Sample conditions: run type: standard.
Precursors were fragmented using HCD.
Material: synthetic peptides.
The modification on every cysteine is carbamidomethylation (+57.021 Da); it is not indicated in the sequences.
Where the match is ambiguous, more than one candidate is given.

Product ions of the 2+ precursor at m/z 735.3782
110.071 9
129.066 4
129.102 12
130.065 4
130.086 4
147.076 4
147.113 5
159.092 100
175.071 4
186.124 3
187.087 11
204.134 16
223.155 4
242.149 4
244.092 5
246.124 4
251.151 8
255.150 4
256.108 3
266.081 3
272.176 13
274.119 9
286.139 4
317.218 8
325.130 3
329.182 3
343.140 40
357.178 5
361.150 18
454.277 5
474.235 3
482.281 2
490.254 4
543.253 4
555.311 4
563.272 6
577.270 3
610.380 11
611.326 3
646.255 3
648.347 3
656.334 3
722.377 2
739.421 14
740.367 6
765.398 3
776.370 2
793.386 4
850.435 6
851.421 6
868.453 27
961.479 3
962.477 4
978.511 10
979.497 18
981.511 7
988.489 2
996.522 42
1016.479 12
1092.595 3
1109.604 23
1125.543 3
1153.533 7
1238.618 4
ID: SSWIQEERHLGK
Assignment confidence: firm, 99%
Other candidates: none close
Mods: none
Chemical formula: C64H100N20O20
Monoisotopic mass: 1468.7423 Da
Precursor error: -0.3 ppm
Intensity explained: 78%
Precursor neutral mass: 1468.742 Da
Order not shown by the fragments: none
Annotated peaks:
* 159.092 = imm(W)
* 996.522 = y(8)+
* 343.140 = b(3)-H2O+
* 868.453 = y(7)+
* 1109.604 = y(9)+
* 979.497 = y(8)-NH3+
* 361.150 = b(3)+
* 204.134 = y(2)+
* 739.421 = y(6)+
* 129.102 = y(1)-H2O+
* 1016.479 = b(8)+
* 610.380 = y(5)+
* 978.511 = y(8)-H2O+
* 274.119 = internal SW
* 110.071 = imm(H)
* 317.218 = y(3)+
* 251.151 = internal HL
* 1153.533 = b(9)+
* 454.277 = y(4)+
* 147.113 = y(1)+
* 490.254 = y(8)-NH3++
* 543.253 = internal QEER
* 147.076 = a(2)+
* 242.149 = internal IQ
* 555.311 = y(9)++
* 246.124 = internal SW-CO
* 223.155 = internal HL-CO
* 175.071 = b(2)+
* 130.086 = y(1)-NH3+
* 186.124 = y(2)-H2O+
* 474.235 = b(4)+
* 1125.543 = a(9)+
* 648.347 = y(10)++
* 256.108 = internal SW-H2O
* 577.270 = b(9)++
* 988.489 = a(8)+